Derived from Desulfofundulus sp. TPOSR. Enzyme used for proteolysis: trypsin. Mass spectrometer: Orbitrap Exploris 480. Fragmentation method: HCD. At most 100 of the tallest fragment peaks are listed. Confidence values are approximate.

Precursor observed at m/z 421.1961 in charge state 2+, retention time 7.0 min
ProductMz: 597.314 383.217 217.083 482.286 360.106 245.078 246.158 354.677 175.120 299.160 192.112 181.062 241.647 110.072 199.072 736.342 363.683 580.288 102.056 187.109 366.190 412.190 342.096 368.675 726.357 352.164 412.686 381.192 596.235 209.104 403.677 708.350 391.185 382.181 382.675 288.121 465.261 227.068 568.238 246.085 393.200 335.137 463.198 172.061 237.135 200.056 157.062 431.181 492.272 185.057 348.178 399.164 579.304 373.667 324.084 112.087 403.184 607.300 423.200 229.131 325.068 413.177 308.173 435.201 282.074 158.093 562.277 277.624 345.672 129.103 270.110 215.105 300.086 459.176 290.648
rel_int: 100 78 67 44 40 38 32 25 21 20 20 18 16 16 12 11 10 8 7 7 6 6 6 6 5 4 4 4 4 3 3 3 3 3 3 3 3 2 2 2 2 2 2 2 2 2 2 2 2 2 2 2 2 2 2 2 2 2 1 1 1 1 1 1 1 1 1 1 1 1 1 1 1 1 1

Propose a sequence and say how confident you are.
  DEDVHAR - 99%

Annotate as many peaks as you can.
175.120 y1
246.158 y2
383.217 y3
482.286 y4
241.647 y4++
597.314 y5
299.160 y5++
726.357 y6
363.683 y6++
245.078 b2
360.106 b3
459.176 b4
596.235 b5
158.093 y1-NH3
229.131 y2-NH3
366.190 y3-NH3
465.261 y4-NH3
579.304 y5-H2O
580.288 y5-NH3
290.648 y5-NH3++
708.350 y6-H2O
354.677 y6-H2O++
227.068 b2-H2O
342.096 b3-H2O
217.083 a2
431.181 a4
568.238 a5
412.190 parent-H2O++
412.686 parent-NH3++
187.109 int DV-CO
209.104 int HA
215.105 int DV
237.135 int VH
308.173 int VHA
352.164 int DVH
423.200 int DVHA
102.056 Imm-E
110.072 Imm-H
112.087 Imm-R-NH3

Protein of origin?
NADP-reducing hydrogenase subunit HndA (SAMN02745219_01254, A0A1M6EMV7, Desulfofundulus thermosubterraneus), residues 139 to 145.

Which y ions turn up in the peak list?
y1, y2, y3, y4, y5 and y6.

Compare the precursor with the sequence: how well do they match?
The theoretical value, m/z 421.1936, yields a relative error of +6.0 ppm.

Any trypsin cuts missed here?
Zero missed sites.